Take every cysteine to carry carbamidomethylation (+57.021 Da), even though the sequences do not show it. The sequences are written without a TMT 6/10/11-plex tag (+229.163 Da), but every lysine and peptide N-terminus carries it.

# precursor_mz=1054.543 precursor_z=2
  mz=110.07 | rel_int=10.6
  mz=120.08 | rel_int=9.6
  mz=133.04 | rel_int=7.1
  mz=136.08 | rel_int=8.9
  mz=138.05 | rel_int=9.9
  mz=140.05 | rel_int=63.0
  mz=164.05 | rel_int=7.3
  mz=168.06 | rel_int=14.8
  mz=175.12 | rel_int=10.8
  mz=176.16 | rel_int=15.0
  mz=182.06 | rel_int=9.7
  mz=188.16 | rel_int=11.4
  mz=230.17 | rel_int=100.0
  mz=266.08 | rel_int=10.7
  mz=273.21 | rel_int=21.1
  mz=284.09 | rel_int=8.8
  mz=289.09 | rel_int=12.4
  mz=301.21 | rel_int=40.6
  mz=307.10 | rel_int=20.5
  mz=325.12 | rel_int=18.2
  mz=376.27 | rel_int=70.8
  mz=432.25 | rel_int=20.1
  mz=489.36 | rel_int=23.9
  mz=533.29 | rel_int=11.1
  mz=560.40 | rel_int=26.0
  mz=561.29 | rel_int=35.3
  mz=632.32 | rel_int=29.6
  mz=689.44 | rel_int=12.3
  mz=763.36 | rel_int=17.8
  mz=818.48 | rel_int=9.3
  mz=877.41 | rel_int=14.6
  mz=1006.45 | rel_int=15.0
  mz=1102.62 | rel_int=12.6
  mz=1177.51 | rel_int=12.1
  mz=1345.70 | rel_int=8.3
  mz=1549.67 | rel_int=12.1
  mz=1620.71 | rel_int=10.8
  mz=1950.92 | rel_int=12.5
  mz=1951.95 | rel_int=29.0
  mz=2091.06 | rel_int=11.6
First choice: AMEAMNEGNLEEAIK
Estimated confidence: very strong, 99%
Formula: C83[13C]8H152N20[15N]2O30S2
Source protein: Hsp70-interacting protein N-terminal domain-containing protein (NEMVEDRAFT_v1g79755, A7RFM8)
Order taken from the database: G8-N9
Peaks accounted for:
  mz=110.07 | rel_int=10.6 | label=n/a
  mz=120.08 | rel_int=9.6 | label=n/a
  mz=133.04 | rel_int=7.1 | label=n/a
  mz=136.08 | rel_int=8.9 | label=n/a
  mz=138.05 | rel_int=9.9 | label=n/a
  mz=140.05 | rel_int=63.0 | label=n/a
  mz=164.05 | rel_int=7.3 | label=n/a
  mz=168.06 | rel_int=14.8 | label=n/a
  mz=175.12 | rel_int=10.8 | label=n/a
  mz=176.16 | rel_int=15.0 | label=n/a
  mz=182.06 | rel_int=9.7 | label=n/a
  mz=188.16 | rel_int=11.4 | label=n/a
  mz=230.17 | rel_int=100.0 | label=intact tag
  mz=266.08 | rel_int=10.7 | label=n/a
  mz=273.21 | rel_int=21.1 | label=a(1)
  mz=284.09 | rel_int=8.8 | label=n/a
  mz=289.09 | rel_int=12.4 | label=n/a
  mz=301.21 | rel_int=40.6 | label=b(1)
  mz=307.10 | rel_int=20.5 | label=n/a
  mz=325.12 | rel_int=18.2 | label=n/a
  mz=376.27 | rel_int=70.8 | label=y(1)
  mz=432.25 | rel_int=20.1 | label=b(2)
  mz=489.36 | rel_int=23.9 | label=y(2)
  mz=533.29 | rel_int=11.1 | label=a(3)
  mz=560.40 | rel_int=26.0 | label=y(3)
  mz=561.29 | rel_int=35.3 | label=b(3)
  mz=632.32 | rel_int=29.6 | label=b(4)
  mz=689.44 | rel_int=12.3 | label=y(4)
  mz=763.36 | rel_int=17.8 | label=b(5)
  mz=818.48 | rel_int=9.3 | label=y(5)
  mz=877.41 | rel_int=14.6 | label=b(6)
  mz=1006.45 | rel_int=15.0 | label=b(7)
  mz=1102.62 | rel_int=12.6 | label=y(8)
  mz=1177.51 | rel_int=12.1 | label=b(9)
  mz=1345.70 | rel_int=8.3 | label=y(10)
  mz=1549.67 | rel_int=12.1 | label=n/a
  mz=1620.71 | rel_int=10.8 | label=n/a
  mz=1950.92 | rel_int=12.5 | label=n/a
  mz=1951.95 | rel_int=29.0 | label=n/a
  mz=2091.06 | rel_int=11.6 | label=n/a

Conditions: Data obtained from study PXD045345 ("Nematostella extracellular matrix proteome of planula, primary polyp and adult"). Species of origin: Nematostella vectensis. Recorded for this sample: material: decellularized mesoglea (extracellular matrix). The digestion used trypsin. Acquired on Q Exactive.